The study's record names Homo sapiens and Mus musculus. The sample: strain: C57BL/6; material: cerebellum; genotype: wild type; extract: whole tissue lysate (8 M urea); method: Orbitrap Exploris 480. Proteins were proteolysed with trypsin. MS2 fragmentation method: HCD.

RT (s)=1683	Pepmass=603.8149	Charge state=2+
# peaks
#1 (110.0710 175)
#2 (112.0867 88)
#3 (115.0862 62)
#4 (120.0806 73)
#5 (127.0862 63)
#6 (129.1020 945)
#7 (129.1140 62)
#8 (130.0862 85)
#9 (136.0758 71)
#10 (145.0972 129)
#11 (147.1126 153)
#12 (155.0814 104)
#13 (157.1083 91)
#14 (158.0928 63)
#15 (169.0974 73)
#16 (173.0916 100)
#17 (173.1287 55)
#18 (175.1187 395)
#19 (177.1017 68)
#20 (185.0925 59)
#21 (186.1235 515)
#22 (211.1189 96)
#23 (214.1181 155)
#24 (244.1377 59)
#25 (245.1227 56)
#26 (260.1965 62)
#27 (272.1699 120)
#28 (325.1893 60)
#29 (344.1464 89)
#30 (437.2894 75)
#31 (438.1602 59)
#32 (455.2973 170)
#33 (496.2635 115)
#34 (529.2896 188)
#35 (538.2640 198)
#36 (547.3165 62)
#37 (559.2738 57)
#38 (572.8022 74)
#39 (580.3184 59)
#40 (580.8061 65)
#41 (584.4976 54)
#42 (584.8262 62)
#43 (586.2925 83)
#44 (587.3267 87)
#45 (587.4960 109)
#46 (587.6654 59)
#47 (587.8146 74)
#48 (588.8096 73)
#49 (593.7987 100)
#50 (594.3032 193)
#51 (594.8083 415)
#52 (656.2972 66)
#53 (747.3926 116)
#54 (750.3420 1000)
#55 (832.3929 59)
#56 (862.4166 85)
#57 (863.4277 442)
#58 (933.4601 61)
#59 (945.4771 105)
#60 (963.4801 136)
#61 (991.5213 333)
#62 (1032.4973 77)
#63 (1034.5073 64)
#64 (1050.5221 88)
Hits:
1. RSPTW[Dioxidation]TALSR, fairly high
Mods: dioxidation on W5; Formula: C51H83N17O17; Explained intensity: 20%; Cleavages seen: 6 of 9; Neutral mass: 1205.615 Da; Residues the ladder does not order: P3-W5, T6-A7
Fragment ions:
175.1187 y1 +R
547.3165 y5
963.4801 y8 +PTW[Dioxidation]
1050.5221 y9 +S
244.1377 b2 +RS
832.3929 b7
945.4771 b8 +L
1032.4973 b9 +S
157.1083 y1-H2O
158.0928 y1-NH3
245.1227 y2-NH3
747.3926 y6-H2O
129.1140 a1
594.8083 precursor-H2O++
112.0867 R-NH3 immonium